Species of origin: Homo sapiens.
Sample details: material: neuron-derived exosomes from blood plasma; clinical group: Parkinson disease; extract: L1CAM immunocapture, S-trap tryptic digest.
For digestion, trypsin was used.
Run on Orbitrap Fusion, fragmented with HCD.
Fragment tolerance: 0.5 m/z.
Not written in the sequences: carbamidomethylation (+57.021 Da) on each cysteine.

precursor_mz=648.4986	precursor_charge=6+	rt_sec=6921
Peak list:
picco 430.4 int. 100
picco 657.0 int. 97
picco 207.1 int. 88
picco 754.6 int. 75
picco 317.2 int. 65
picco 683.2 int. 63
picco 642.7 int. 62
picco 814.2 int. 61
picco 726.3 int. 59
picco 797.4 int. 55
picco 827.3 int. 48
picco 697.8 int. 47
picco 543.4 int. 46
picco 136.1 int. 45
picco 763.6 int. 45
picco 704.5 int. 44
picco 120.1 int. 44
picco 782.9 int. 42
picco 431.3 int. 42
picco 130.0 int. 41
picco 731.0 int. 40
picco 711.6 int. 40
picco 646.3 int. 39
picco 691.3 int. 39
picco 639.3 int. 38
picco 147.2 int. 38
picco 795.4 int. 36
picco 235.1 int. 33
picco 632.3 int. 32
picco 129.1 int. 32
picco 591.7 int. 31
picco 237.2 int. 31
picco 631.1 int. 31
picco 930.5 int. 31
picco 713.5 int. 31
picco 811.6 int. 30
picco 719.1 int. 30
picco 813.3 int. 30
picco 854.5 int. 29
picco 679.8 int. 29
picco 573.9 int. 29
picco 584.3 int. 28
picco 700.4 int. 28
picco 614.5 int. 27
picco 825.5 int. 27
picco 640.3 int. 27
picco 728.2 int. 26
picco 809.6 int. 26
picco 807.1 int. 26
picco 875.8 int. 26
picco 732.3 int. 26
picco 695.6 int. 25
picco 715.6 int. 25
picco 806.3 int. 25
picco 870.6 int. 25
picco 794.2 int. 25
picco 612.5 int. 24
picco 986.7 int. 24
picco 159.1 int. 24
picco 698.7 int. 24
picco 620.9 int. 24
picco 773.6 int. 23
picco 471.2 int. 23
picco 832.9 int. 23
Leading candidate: SFVHLEPMSHELPCGHTQTVQAHYILN(+0.98)GGTLLGLK
Probability correct: 0.65
Alternative assignments: SFVHLEPMSHELPCGHTQTVQAHYILNGGTLLGLK via the M+1 peak [0.05]; none of these [0.30]
Either deamidation, or the instrument picked a heavier isotope.
Precursor neutral mass: 3884.948 Da
Peak assignments for the leading candidate: 120.1 (imm F) | 129.1 (y1-H2O) | 136.1 (imm Y) | 147.2 (y1) | 207.1 (a2) | 235.1 (b2) | 317.2 (y3) | 430.4 (y4) | 471.2 (b4) | 543.4 (y5) | 584.3 (b5) | 700.4 (y13^2) | 704.5 (b12^2) | 713.5 (b6) | 763.6 (b20^3) | 806.3 (b21^3) | 827.3 (y23^3) | 832.9 (b14^2) | 875.8 (b23^3) | 986.7 (y10)